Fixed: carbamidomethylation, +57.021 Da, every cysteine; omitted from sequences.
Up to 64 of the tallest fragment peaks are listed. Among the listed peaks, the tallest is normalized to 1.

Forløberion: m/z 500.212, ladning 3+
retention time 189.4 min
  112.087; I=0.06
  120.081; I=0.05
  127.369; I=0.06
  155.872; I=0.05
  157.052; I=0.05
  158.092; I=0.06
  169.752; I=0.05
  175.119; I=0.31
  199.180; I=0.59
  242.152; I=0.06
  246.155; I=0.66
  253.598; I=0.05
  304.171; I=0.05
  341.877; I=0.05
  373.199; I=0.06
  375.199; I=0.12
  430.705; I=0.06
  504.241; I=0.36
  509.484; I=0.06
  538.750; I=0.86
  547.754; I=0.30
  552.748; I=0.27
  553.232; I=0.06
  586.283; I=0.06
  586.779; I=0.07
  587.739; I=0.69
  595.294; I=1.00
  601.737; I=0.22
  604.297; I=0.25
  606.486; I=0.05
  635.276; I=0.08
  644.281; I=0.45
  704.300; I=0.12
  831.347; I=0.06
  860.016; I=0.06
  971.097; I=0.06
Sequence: LLS[Phospho]FRS[Phospho]MEEAR (prob. 99%)
Modified residues: phosphorylation on S3 and phosphorylation on S6
Calculated mass: 1497.6088 Da
Backbone bonds with an ion: 6 of 10
Protein's organism: Homo sapiens
Residues the ladder does not order: L1-S3, F4-S6
Assignments: 587.739 -> y9-H3PO4++, 246.155 -> y2, 199.180 -> a2, 644.281 -> y10-H3PO4++, 504.241 -> y4, 175.119 -> y1, 704.300 -> y6-H3PO4, 375.199 -> y3, 635.276 -> y5, 553.232 -> y8++, 430.705 -> y7-H3PO4++, 158.092 -> y1-NH3, 112.087 -> imm. R-NH3, 120.081 -> imm. F

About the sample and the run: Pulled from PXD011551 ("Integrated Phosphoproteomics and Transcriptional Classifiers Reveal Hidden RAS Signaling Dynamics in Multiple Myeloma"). The biological source of the sample is Homo sapiens. Phosphoproteomics of human multiple myeloma cell lines to study RAS-related signaling. Here two lines, MM.1S and AMO-1, are profiled in three biological replicates each, label-free. Sample details: health: multiple myeloma; strain: MM.1S; extract: phosphopeptide enrichment (Fe3+-IMAC). Digestion enzyme: trypsin. The instrument was Q Exactive Plus, and the fragmentation method was HCD.